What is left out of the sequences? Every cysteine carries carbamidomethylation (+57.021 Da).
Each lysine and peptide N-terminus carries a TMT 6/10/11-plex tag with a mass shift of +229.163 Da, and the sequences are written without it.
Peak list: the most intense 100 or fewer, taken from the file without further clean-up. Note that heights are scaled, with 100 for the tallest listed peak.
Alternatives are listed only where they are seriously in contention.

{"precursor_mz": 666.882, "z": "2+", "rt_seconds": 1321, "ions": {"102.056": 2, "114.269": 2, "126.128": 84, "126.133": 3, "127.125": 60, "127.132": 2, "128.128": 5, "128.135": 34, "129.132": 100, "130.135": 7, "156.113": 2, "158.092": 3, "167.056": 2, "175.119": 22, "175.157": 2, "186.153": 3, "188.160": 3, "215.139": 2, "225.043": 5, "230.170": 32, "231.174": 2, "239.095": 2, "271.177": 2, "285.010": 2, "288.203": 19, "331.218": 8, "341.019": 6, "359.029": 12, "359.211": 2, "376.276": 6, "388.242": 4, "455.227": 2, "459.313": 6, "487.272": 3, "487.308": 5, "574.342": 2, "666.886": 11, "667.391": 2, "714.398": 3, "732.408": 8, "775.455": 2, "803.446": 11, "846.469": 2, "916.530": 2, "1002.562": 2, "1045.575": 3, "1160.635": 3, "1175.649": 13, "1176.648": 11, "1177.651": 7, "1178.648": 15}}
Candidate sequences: {"TGVSGTAIELR": 0.99}
Elemental formula: C54[13C]4H102N15[15N]O19
Theoretical neutral mass: 1331.7612 Da
Matched intensity: 81%
Bond coverage: 9 of 10
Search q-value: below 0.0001
From protein: Piwi-like protein 1 (piwil1, Q8UVX0)
Species: Danio rerio
Precursor neutral mass: 1331.749 Da
Order taken from the database: G5-T6
Peak identities:
  129.13 tag reporter
  126.13 tag reporter
  127.13 tag reporter
  128.14 tag reporter
  230.17 whole tag
  175.12 y1
  288.20 y2
  803.45 b7
  666.89 parent++
  331.22 b1
  732.41 b6
  130.14 tag reporter
  459.31 a3
  487.31 b3
  128.13 tag reporter
  388.24 b2
  714.40 b6-H2O
  1045.58 b9
  126.13 tag reporter
  158.09 y1-NH3
  667.39 parent++ iso1
  574.34 b4
  127.13 tag reporter
  231.17 whole tag iso1
  1002.56 y10
  916.53 b8
  846.47 y8
  775.46 a7
  271.18 y2-NH3
  102.06 immonium E

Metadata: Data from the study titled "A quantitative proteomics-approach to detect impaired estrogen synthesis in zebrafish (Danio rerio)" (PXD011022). Origin (species): Danio rerio. Conditions of this sample: material: testis; time: 21 days exposure. Cleaved with trypsin. The mass spectrometer was Q Exactive.